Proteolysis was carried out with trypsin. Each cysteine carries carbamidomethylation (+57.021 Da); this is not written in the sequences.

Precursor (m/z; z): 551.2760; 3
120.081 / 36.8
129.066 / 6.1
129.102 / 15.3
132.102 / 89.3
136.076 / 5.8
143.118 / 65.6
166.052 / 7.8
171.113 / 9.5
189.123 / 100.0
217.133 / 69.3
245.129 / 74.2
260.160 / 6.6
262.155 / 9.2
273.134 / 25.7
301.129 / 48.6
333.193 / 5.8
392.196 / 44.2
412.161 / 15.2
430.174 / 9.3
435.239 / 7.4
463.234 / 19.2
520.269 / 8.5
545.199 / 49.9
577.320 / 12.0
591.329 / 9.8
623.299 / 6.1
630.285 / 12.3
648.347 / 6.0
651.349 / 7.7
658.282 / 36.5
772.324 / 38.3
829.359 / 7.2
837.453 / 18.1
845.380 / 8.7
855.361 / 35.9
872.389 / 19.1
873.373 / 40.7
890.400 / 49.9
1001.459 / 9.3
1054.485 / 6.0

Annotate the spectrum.
132.102 = y1, 189.123 = y2, 260.160 = y3, 651.349 = y6, 301.129 = b2, 430.174 = b3, 545.199 = b4, 658.282 = b5, 772.324 = b6, 873.373 = b7, 1001.459 = b8, 623.299 = b10^2+, 171.113 = y2-18, 412.161 = b3-18, 855.361 = b7-18, 273.134 = a2, 630.285 = a5, 845.380 = a7, 129.066 = int AG, 217.133 = int PF-28, 245.129 = int PF, 392.196 = int PFF, 463.234 = int PFFA, 120.081 = imm(F), 136.076 = imm(Y)

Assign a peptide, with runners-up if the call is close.
HYEDLNTKPFFAGL [very strong]